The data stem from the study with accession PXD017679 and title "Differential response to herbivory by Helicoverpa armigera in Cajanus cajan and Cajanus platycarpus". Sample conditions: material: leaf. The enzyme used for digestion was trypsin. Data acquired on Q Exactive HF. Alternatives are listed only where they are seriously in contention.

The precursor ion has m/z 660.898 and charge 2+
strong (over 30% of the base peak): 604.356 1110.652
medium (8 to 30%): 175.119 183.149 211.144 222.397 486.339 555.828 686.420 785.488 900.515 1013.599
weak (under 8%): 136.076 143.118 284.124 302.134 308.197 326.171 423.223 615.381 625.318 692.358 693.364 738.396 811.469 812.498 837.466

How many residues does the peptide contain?
12 residues in total.

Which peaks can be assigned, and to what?
175.12 (y1 +R), 486.34 (y4 +LVV), 615.38 (y5 +E), 686.42 (y6 +A), 785.49 (y7 +V), 900.52 (y8 +D), 1013.60 (y9 +L), 1110.65 (y10 +P), 555.83 (y10++), 604.36 (y11++ +P), 211.14 (b2 +LP), 308.20 (b3 +P), 183.15 (a2), 326.17 (int. PLD), 423.22 (int. PPLD), 625.32 (int. PLDVAE)

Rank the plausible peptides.
LPPLDVAELVVR - confident, 99%

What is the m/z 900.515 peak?
That's y8 at m/z 900.515, in other words the last 8 residues (DVAELVVR), charge 1+.

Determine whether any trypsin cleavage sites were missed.
No.